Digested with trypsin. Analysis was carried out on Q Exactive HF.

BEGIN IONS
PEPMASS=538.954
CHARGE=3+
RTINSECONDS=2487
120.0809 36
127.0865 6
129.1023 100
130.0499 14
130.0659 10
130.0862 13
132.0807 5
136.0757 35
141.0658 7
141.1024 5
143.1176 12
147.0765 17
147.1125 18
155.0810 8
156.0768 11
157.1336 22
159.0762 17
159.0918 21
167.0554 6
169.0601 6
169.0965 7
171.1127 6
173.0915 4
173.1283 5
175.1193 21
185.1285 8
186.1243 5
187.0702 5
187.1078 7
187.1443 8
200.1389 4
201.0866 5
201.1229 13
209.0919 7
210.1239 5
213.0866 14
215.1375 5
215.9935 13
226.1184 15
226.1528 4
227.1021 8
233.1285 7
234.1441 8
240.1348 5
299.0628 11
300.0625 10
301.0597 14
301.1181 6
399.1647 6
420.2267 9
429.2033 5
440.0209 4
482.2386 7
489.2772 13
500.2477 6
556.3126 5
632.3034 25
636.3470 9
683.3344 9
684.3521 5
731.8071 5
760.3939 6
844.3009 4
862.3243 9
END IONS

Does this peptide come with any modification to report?
None to report.

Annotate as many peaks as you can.
y(1) (147.1125), y(2) (234.1441), y(3) (420.2267), y(5) (632.3034), y(6) (760.3939), b(2) (187.0702), b(3) (301.1181), b(4) (429.2033), b(5) (500.2477), y(1)-H2O (129.1023), y(1)-NH3 (130.0862), b(2)-H2O (169.0601), b(5)-H2O (482.2386), a(2) (159.0762), internal PDW (399.1647), immonium W (159.0918)

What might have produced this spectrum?
DANKAIEIKPDWSK
Certainty: 99%

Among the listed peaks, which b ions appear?
b2, b3, b4 and b5.

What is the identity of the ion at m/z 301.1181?
For m/z 301.1181, the assignment is b(3): the first 3 residues (DAN), charge 1+.